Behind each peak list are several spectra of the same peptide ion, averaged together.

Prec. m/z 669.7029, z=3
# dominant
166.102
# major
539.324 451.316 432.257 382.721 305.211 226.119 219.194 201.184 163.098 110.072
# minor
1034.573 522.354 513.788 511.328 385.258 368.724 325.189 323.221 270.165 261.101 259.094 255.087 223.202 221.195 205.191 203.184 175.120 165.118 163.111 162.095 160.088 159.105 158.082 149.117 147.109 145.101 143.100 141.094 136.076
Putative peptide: [iTRAQ8plex]-PHPQVYLDC[Carbamidomethyl]AAK[iTRAQ8plex] (0.99)
Modified residues: an iTRAQ 8-plex tag on the N-terminus, carbamidomethylation on C9 and an iTRAQ 8-plex tag on K12; Formula: C76[13C]14H143N23[15N]2O24S; Theoretical neutral mass: 2006.0869 Da; Intensity explained: 33%; Bond coverage: 6 of 11; Source protein: Hexitol phosphatase B (hxpB, P77247); Organism: Escherichia coli; Residues the ladder does not order: P1-H2, P3-Q4, L7-A10
Peak identities: y1 at 451.316 | y2 at 522.354 | b2 at 539.324 | b2++ at 270.165 | b4++ at 382.721 | b5++ at 432.257 | b6++ at 513.788 | a2 at 511.328 | internal PQV at 325.189 | immonium H at 110.072 | immonium Y at 136.076 | cleaved tag at 305.211

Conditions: Sample organism: Escherichia coli. The spectra were recorded with HCD fragmentation.